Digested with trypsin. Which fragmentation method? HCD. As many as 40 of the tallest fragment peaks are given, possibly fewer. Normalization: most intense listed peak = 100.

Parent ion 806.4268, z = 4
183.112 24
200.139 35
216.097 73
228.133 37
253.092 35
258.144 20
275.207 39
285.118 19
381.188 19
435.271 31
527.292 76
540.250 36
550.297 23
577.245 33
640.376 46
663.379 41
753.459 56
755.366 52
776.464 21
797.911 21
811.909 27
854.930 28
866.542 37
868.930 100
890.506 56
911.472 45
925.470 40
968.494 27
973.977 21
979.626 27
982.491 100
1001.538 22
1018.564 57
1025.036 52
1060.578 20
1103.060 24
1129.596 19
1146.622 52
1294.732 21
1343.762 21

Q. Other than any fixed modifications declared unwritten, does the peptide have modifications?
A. No, none to report.

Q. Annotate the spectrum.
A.
mz,ion
435.271,y3 +LFR
550.297,y4 +D
663.379,y5 +L
776.464,y6 +L
890.506,y7 +N
1018.564,y8 +Q
1146.622,y9 +Q
540.250,b5
755.366,b13²⁺
811.909,b14²⁺ +L
868.930,b15²⁺ +N
925.470,b16²⁺ +L
982.491,b17²⁺ +N
1103.060,b19²⁺ +IQ
1001.538,y8-NH3
1129.596,y9-NH3
973.977,b17-NH3²⁺
200.139,int. NL-CO
228.133,int. NL

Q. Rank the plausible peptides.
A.
* GRNPDFQNNRPVNLNLNIQQNLLDLFR: very strong, 99%

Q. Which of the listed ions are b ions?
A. b5, b13, b14, b15, b16, b17 and b19.

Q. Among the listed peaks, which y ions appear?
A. y3, y4, y5, y6, y7, y8 and y9.